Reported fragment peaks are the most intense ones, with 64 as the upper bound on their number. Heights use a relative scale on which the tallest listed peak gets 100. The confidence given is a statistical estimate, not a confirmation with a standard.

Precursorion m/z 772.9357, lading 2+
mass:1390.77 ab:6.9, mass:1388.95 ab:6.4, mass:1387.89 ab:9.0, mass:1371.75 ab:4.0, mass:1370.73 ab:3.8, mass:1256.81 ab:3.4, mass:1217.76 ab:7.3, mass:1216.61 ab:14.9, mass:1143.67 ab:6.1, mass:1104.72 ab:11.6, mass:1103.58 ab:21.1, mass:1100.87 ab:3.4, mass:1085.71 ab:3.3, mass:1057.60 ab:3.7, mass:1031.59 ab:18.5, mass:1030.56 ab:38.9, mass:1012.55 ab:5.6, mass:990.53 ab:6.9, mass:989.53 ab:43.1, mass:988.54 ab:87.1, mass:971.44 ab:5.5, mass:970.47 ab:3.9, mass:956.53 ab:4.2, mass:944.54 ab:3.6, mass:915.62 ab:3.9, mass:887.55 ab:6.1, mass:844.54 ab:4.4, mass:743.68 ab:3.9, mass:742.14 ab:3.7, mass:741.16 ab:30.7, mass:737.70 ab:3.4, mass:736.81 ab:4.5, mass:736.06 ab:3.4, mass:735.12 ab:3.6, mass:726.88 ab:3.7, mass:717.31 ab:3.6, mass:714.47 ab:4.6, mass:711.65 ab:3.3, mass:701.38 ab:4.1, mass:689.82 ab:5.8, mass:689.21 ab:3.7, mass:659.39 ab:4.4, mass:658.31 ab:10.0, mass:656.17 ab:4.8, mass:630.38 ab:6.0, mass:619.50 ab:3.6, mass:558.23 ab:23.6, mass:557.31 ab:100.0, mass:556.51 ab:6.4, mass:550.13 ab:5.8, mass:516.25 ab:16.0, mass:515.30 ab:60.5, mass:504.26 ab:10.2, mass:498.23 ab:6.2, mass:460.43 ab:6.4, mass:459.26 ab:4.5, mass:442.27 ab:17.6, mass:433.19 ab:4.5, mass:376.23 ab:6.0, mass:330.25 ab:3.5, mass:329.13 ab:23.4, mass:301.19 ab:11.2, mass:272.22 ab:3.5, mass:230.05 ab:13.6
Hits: {"[TMT6plex]-VIN[Deamidated]TWADILNR": "99%"}
Share of listed intensity explained: 73%; Residues the ladder does not order: none
Interpreted peaks:
301.19  a1
329.13  b1
442.27  b2
498.23  y4-NH3
515.30  y4
516.25  y4 13C
557.31  b3
558.23  b3 13C
658.31  b4
659.39  b4 13C
701.38  y6
844.54  b5
915.62  b6
970.47  y8-H2O
971.44  y8-NH3
988.54  y8
989.53  y8 13C
1012.55  b7-H2O
1030.56  b7
1031.59  b7 13C
1103.58  y9
1104.72  y9 13C
1143.67  b8
1216.61  y10
1217.76  y10 13C
1256.81  b9
1370.73  b10
1371.75  b10 13C

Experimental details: Sample source (organism): Pelagomonas calceolata. Digestion was done with trypsin. Instrument and fragmentation method: LTQ Orbitrap Velos, CID. Fragment m/z values are accurate only to about 0.5.